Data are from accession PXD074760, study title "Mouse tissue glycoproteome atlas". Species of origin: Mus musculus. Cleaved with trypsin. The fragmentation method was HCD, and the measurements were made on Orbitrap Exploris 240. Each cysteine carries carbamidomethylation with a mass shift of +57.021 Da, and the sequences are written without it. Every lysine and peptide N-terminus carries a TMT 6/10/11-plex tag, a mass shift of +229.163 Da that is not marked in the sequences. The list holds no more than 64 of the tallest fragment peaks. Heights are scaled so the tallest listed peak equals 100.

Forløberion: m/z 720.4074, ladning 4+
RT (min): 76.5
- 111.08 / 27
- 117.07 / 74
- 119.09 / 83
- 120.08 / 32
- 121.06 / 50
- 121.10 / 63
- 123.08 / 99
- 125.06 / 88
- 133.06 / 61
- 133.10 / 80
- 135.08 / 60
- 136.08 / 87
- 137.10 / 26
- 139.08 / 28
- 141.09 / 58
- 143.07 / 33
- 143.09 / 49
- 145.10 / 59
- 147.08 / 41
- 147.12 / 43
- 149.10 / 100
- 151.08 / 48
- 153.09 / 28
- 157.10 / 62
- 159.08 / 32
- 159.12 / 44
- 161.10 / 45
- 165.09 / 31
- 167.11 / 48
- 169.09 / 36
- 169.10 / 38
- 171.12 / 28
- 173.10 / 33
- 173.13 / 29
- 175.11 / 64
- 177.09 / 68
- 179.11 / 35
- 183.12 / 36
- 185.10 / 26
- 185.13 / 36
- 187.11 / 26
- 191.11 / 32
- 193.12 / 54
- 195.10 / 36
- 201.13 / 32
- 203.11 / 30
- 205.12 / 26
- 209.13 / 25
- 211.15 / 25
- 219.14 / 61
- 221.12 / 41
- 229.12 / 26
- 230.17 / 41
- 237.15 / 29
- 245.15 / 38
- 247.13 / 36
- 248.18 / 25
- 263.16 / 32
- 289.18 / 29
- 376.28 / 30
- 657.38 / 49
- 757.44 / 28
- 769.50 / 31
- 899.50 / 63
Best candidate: IAQDLEM[+15.9949]YGVNYFEIKNK (uncertain, 60%); else another sequence or form (uncertain, 40%)
Neutral mass: 2877.600 Da
Assignments: 120.08: immonium F; 136.08: immonium Y; 230.17: tag ion; 237.15: y2-NH3 2+; 376.28: y1; 657.38: b4; 757.44: y8 2+; 899.50: b6